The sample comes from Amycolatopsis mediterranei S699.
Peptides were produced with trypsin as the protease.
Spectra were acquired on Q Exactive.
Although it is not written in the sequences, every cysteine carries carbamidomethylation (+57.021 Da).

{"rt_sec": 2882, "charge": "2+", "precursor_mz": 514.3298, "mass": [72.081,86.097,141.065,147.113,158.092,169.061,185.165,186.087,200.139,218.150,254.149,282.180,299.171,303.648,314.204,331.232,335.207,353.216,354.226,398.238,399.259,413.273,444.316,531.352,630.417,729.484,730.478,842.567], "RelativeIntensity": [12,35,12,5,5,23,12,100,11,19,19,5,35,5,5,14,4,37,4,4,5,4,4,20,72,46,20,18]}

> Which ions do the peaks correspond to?
mz,ion
147.11,y1+ +K
218.15,y2+ +A
331.23,y3+ +L
444.32,y4+ +L
531.35,y5+ +S
630.42,y6+ +V
729.48,y7+ +V
842.57,y8+ +L
186.09,b2+ +AN
299.17,b3+ +L
398.24,b4+ +V
200.14,y2-H2O+
314.20,y3-NH3+
413.27,y8-NH3++
169.06,b2-NH3+
158.09,a2+
399.26,internal-LVVS
72.08,imm. V
86.10,imm. L/I

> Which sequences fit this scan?
ANLVVSLLAK - high

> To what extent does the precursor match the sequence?
The calculated value is m/z 514.3291, and the resulting error is +1.3 ppm.

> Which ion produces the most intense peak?
Ion b2+ is the peak at m/z 186.087: the first 2 residues (AN), charge 1+.

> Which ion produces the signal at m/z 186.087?
What appears at m/z 186.087 is b2+, namely the first 2 residues (AN), charge 1+.

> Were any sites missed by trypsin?
It has none.